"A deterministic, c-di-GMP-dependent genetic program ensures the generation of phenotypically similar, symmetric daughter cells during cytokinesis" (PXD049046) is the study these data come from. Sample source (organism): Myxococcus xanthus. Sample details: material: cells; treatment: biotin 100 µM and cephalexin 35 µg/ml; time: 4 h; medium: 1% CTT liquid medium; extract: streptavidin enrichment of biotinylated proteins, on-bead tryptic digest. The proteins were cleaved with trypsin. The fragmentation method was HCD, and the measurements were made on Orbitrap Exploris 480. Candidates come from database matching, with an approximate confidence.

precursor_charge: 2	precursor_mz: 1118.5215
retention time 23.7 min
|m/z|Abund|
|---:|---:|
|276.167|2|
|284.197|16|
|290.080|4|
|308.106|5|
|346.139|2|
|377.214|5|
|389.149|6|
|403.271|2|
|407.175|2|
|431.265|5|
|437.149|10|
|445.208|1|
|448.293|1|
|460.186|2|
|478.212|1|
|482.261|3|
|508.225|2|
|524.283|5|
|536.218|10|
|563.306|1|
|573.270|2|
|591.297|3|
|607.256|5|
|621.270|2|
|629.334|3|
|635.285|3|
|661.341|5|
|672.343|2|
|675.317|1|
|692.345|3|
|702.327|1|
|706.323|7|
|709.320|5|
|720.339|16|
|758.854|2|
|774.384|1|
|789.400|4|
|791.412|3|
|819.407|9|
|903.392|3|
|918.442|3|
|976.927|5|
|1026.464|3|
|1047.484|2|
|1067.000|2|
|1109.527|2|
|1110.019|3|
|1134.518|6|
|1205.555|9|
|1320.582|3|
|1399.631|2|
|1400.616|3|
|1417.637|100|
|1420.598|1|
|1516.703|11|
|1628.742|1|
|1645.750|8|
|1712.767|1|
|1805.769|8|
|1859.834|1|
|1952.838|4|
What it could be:
  AIVFC(cam)EVPDASEEQHFTTR - 0.99
Elemental formula: C97H146N26O33S
Precursor error: +0.8 ppm
Intensity explained: 86%
Bonds covered: 16 of 18
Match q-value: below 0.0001
Source protein: Iron-chelator utilization protein (MXAN_3639, Q1D697)
Position in protein: 171-189
Species: Myxococcus xanthus
Neutral mass: 2235.028 Da
Order not shown by the fragments: A1-I2, T18-R19
Fragment matches: 276.17 -> y(2)+, 377.21 -> y(3)+, 524.28 -> y(4)+, 661.34 -> y(5)+, 789.40 -> y(6)+, 918.44 -> y(7)+, 1047.48 -> y(8)+, 1134.52 -> y(9)+, 1205.56 -> y(10)+, 1320.58 -> y(11)+, 1417.64 -> y(12)+, 709.32 -> y(12)++, 1516.70 -> y(13)+, 758.85 -> y(13)++, 1645.75 -> y(14)+, 1805.77 -> y(15)+, 903.39 -> y(15)++, 1952.84 -> y(16)+, 976.93 -> y(16)++, 1026.46 -> y(17)++, 284.20 -> b(3)+, 431.27 -> b(4)+, 591.30 -> b(5)+, 720.34 -> b(6)+, 819.41 -> b(7)+, 1712.77 -> b(15)+, 1859.83 -> b(16)+, 1399.63 -> y(12)-H2O+, 1400.62 -> y(12)-NH3+, 702.33 -> b(6)-H2O+, 403.27 -> a(4)+, 692.35 -> a(6)+, 791.41 -> a(7)+, 290.08 -> int(C(cam)E), 308.11 -> int(FC(cam)), 389.15 -> int(C(cam)EV), 407.18 -> int(VFC(cam)), 437.15 -> int(FC(cam)E), 536.22 -> int(VFC(cam)E)